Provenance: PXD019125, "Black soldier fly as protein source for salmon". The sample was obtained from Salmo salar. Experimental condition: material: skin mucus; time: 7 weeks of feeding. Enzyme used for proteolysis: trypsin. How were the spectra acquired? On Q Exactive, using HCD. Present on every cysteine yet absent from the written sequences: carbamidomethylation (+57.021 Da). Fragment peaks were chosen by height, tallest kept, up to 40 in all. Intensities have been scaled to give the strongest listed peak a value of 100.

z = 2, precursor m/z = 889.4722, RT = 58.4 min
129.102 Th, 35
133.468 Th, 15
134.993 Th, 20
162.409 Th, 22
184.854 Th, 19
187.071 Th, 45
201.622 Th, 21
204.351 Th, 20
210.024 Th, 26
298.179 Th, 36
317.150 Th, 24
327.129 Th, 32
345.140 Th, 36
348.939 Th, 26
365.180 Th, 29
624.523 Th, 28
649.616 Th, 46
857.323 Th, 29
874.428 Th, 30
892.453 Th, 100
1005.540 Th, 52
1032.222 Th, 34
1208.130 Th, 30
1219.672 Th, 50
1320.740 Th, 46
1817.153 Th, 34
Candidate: GTGELTTLLNSICTAVK
Probability correct: 90%
Mods: only the fixed ones
Chemical formula: C75H132N20O27S
Calculated mass: 1776.9292 Da
Intensity explained: 35%
Interpreted peaks:
129.102 Th, 35 "y(1)-H2O"
133.468 Th, 15 "?"
134.993 Th, 20 "?"
162.409 Th, 22 "?"
184.854 Th, 19 "?"
187.071 Th, 45 "?"
201.622 Th, 21 "?"
204.351 Th, 20 "?"
210.024 Th, 26 "?"
298.179 Th, 36 "?"
317.150 Th, 24 "?"
327.129 Th, 32 "b(4)-H2O"
345.140 Th, 36 "b(4)"
348.939 Th, 26 "?"
365.180 Th, 29 "?"
624.523 Th, 28 "?"
649.616 Th, 46 "?"
857.323 Th, 29 "?"
874.428 Th, 30 "?"
892.453 Th, 100 "y(8)"
1005.540 Th, 52 "y(9)"
1032.222 Th, 34 "?"
1208.130 Th, 30 "?"
1219.672 Th, 50 "y(11)"
1320.740 Th, 46 "?"
1817.153 Th, 34 "?"